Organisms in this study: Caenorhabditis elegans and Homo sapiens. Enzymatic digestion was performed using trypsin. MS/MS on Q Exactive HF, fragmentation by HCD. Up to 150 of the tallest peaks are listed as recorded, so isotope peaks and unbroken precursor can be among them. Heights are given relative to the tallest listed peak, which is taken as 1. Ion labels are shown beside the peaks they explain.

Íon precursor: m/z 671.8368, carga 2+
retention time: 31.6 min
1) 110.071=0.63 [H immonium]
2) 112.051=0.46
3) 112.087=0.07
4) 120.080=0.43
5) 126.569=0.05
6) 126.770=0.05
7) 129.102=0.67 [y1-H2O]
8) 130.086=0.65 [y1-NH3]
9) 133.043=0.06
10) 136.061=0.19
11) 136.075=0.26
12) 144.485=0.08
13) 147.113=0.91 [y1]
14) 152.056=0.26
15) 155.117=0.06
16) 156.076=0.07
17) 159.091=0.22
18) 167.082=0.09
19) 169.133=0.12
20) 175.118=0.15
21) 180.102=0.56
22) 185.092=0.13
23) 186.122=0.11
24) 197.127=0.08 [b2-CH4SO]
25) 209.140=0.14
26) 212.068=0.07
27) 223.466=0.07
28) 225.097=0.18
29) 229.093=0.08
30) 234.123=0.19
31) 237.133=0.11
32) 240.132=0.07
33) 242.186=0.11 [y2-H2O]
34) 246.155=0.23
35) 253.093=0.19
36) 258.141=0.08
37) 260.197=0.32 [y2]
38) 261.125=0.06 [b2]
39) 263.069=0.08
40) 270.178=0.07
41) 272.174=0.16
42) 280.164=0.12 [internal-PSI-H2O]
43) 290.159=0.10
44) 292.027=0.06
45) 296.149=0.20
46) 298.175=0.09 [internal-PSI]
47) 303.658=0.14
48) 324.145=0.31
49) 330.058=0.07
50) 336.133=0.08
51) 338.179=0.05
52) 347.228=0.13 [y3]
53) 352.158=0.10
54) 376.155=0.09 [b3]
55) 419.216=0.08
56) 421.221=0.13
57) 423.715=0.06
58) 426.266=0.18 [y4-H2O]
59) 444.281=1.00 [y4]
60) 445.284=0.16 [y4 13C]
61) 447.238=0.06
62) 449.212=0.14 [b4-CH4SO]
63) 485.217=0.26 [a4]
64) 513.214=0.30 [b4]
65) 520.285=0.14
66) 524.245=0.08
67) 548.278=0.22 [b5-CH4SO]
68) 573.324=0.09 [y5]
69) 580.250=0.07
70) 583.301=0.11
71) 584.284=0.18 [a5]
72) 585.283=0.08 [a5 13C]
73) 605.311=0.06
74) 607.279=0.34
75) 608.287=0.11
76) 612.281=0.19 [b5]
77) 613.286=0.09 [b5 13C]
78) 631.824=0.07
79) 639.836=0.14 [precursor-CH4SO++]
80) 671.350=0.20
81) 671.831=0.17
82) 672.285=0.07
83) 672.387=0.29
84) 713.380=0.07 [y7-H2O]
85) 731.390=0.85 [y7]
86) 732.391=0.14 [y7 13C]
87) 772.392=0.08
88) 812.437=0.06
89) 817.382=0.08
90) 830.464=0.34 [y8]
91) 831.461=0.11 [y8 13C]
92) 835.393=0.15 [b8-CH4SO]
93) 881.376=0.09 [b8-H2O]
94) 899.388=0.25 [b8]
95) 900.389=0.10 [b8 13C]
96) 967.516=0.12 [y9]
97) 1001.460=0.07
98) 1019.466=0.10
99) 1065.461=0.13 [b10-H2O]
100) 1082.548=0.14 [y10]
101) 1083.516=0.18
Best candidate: LM(+15.99)DHVGTEPSIK
Est. probability: 0.99
Chemical formula: C57H95N15O20S
Precursor mass error: -0.6 ppm
Backbone bonds with an ion: 9 of 11
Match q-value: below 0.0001
Organism: Homo sapiens
Precursor neutral mass: 1341.659 Da
Residues the ladder does not order: L1-M2, G6-T7